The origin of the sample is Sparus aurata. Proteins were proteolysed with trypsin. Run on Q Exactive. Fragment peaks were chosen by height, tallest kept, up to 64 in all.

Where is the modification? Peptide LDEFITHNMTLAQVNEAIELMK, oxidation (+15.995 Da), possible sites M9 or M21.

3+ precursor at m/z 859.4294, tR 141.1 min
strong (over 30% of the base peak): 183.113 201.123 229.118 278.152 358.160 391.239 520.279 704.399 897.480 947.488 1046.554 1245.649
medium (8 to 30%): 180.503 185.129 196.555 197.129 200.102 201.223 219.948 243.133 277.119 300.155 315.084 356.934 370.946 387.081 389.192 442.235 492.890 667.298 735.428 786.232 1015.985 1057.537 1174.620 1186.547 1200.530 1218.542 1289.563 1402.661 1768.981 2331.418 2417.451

LDEFITHNM[+15.9949]TLAQVNEAIELMK, modified at M9. Agreement with y8 at 947.488, y9 at 1046.554 and y11 at 1245.649 is found for M9 but not for M21.

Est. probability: 99%
Explained peaks:
mz,ion
185.129,LA internal
200.102,AQ internal
201.123,a2
229.118,b2
243.133,IE internal
277.119,EF internal
278.152,y2
358.160,b3
391.239,y3
520.279,y4
704.399,y6
947.488,y8
1046.554,y9
1174.620,y10
1200.530,b10-18
1218.542,b10
1245.649,y11
1402.661,b12